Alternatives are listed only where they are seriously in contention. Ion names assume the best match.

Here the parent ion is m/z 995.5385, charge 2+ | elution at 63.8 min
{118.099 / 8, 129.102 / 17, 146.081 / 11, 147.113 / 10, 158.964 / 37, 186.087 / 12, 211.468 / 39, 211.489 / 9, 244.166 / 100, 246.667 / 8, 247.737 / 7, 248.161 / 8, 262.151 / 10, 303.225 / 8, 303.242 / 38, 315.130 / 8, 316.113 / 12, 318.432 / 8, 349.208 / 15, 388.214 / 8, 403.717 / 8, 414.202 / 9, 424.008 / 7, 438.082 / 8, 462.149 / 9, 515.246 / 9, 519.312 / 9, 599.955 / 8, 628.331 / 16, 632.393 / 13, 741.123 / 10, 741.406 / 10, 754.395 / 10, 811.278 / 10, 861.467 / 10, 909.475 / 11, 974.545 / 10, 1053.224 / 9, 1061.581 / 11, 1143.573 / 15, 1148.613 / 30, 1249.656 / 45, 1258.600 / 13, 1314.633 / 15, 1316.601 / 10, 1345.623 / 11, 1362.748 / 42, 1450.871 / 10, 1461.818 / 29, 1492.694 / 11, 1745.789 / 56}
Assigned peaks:
129.102: y1-H2O
147.113: y1
248.161: y2
315.130: int(NAE)
349.208: y3
519.312: y5
628.331: b6
632.393: y6
741.406: b7
861.467: y8
974.545: y9
1061.581: y10
1148.613: y11
1249.656: y12
1362.748: y13
1461.818: y14
Putative peptide: ITNAEVLTSSLNDLGITTK
Reliability: 99%
PTMs: none
Elemental formula: C85H148N22O32
Monoisotopic mass: 1989.0630 Da
Precursor error: -0.3 ppm
Intensity explained: 33%
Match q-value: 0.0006
From protein: Slr0376 protein (slr0376, Q55590)
Residues: 11-29
Precursor neutral mass: 1989.062 Da

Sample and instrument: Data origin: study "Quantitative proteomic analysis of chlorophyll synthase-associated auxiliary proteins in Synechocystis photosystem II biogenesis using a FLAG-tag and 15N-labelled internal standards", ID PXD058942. This one is from Synechocystis sp. PCC 6803. Experimental condition: strain: FLAG-ChlG/ΔchlG/ΔhliC; genotype: FLAG-tagged ChlG, chlG deletion, hliC knockout; material: thylakoid membranes; treatment: high light (300 µmol photons m-2 s-1); time: 2 h high light; medium: BG11; extract: anti-FLAG pulldown of FLAG-ChlG complexes. Protein digestion was performed with trypsin. Note that the instrument was Q Exactive HF.